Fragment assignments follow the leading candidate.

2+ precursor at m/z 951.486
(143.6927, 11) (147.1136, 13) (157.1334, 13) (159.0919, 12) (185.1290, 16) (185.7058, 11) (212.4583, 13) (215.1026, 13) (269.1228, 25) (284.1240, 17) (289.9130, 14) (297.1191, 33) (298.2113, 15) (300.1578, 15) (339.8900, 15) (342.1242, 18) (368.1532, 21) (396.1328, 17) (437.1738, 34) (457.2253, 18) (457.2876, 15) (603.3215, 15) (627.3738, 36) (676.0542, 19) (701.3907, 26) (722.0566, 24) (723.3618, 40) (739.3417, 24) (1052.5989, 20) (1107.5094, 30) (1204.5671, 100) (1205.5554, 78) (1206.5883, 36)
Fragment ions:
m/z 1204.5671: y10
m/z 1107.5094: y9
m/z 185.1290: b2
m/z 298.2113: b3
m/z 157.1334: a2
m/z 147.1136: y1
m/z 159.0919: immonium W
Potential peptides:
* AIIETAVPPGYEQWAEK (75%)
* anything else (25%)
Precursor neutral mass: 1900.957 Da

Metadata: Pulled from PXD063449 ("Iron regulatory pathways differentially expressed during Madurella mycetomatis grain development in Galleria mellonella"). organism=Madurella mycetomatis. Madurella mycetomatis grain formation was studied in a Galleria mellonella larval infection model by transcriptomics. Sample details: strain: MM55; material: mycelia; treatment: iron limitation; time: 7 days; medium: iron-deplete yeast nitrogen base with glucose and glutamine, pH 6.5; extract: SDS lysate, FASP tryptic digest. Digestion: trypsin. Which instrument and fragmentation? Q Exactive and HCD.